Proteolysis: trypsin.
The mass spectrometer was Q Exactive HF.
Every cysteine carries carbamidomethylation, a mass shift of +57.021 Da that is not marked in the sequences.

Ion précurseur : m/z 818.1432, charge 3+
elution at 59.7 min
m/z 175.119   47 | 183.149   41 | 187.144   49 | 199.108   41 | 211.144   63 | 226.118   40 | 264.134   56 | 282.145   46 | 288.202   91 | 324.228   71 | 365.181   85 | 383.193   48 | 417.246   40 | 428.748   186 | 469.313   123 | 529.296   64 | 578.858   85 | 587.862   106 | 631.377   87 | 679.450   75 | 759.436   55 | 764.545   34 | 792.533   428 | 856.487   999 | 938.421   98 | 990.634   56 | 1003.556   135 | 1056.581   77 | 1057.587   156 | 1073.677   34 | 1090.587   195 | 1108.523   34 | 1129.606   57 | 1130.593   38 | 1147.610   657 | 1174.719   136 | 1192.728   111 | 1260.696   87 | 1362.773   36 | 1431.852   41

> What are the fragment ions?
175.119 y1 +R
288.202 y2 +L
417.246 y3 +E
631.377 y5 +TL
759.436 y6 +Q
856.487 y7 +P
428.748 y7^2
1003.556 y8 +F
1090.587 y9 +S
1147.610 y10 +G
1260.696 y11 +I
469.313 b4
679.450 b6 +PL
792.533 b7 +L
990.634 b9 +PT
1192.728 b11 +TT
1129.606 y10-H2O
1130.593 y10-NH3
1073.677 b10-H2O
1174.719 b11-H2O
587.862 b11-H2O^2
1431.852 b14-H2O
183.149 internal-LP-CO
199.108 internal-PT
211.144 internal-LP
226.118 internal-PQ
324.228 internal-LPL

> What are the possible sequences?
KLNLPLLPTTTIGSFPQTLELR
Confidence: secure, 99%
Not ruled out: none close